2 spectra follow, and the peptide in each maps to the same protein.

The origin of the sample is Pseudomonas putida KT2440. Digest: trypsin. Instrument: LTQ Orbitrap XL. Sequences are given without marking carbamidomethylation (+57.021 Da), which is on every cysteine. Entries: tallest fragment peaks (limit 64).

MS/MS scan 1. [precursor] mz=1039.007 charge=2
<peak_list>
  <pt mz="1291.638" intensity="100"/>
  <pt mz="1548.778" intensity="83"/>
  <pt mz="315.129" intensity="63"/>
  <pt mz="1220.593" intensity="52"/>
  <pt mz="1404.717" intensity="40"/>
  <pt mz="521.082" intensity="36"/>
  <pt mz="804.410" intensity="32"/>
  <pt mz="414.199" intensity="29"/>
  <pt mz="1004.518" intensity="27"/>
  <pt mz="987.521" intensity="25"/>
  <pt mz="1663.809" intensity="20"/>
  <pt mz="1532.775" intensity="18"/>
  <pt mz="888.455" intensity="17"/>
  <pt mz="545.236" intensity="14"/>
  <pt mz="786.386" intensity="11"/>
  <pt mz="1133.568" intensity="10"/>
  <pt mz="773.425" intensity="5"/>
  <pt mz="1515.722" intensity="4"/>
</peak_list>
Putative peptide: GEQVMQIASESISNDDLLK
Match probability: 99%
Matched peaks: [(1291.638, "y12"), (315.129, "b3"), (1220.593, "y11"), (1404.717, "y13"), (804.410, "y7"), (414.199, "b4"), (1004.518, "y9"), (1663.809, "y15"), (1532.775, "y14"), (545.236, "b5"), (786.386, "b7"), (1133.568, "y10")]

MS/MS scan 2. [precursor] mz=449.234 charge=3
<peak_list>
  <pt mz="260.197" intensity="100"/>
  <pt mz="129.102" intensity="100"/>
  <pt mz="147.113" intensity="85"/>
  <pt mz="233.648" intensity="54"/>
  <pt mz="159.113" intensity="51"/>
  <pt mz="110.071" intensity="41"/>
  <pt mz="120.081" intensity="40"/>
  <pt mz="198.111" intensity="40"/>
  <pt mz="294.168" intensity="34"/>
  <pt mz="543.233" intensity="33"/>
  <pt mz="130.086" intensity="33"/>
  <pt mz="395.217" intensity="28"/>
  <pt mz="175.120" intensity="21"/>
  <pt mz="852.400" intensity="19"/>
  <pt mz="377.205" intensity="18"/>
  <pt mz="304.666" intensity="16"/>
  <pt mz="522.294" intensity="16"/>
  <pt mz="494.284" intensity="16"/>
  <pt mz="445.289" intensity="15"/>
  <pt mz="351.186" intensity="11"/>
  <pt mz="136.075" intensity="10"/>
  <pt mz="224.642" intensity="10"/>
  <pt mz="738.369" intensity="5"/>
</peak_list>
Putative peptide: RHTVNSEFDIK
Match probability: 99%
Matched peaks: [(260.197, "y2"), (129.102, "y1-H2O"), (147.113, "y1"), (110.071, "immonium H"), (120.081, "immonium F"), (198.111, "b3^2"), (294.168, "b2"), (130.086, "y1-NH3"), (395.217, "b3"), (852.400, "y7"), (377.205, "b3-H2O"), (304.666, "b5^2"), (522.294, "y4"), (494.284, "b4"), (738.369, "y6")]

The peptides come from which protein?
Glutaminase-asparaginase (ansB, Q88K39).

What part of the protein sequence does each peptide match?
GEQVMQIASESISNDDLLK (84-102), RHTVNSEFDIK (231-241).

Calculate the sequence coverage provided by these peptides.
Of the 362 residues in the protein, the peptides cover 30, or 8%.